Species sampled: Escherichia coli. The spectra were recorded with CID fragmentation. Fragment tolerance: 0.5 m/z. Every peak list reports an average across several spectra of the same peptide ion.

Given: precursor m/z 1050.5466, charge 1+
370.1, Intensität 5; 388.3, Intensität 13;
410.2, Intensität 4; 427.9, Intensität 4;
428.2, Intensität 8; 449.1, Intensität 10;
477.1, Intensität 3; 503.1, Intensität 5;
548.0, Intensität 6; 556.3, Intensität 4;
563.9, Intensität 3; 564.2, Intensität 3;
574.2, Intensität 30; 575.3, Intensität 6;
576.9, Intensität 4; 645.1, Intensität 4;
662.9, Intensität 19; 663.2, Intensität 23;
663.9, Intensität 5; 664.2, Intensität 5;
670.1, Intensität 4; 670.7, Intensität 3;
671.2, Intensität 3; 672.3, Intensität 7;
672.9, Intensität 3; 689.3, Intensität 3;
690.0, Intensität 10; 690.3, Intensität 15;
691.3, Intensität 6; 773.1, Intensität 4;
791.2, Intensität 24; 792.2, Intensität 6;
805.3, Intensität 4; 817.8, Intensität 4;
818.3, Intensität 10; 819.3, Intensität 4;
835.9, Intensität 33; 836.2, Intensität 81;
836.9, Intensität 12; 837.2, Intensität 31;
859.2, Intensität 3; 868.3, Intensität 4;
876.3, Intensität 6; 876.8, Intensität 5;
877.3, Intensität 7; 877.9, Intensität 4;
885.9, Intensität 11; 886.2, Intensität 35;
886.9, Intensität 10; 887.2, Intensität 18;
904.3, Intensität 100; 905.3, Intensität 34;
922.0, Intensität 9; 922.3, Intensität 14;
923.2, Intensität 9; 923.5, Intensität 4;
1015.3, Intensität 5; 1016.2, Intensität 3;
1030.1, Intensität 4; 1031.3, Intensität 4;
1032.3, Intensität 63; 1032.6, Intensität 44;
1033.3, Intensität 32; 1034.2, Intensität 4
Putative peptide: VDFDADKLK
Probability: 99%
PTMs: none | Chemical formula: C47H75N11O16 | Monoisotopic mass: 1049.5393 Da | Matched intensity: 51% | Protein: Large ribosomal subunit protein uL1 (rplA, P0A7L0) | Position in protein: 178-186 | Organism: Escherichia coli | Residues the ladder does not order: V1-D2, F3-D4, A5-D6
Interpreted peaks:
* 388.3 = y3
* 449.1 = a4
* 574.2 = y5
* 575.3 = y5 iso1
* 663.2 = b6
* 791.2 = b7
* 792.2 = b7 iso1
* 818.3 = y7-H2O
* 819.3 = y7-H2O iso1
* 836.2 = y7
* 886.2 = b8-H2O
* 904.3 = b8
* 905.3 = b8 iso1
* 1032.3 = p-H2O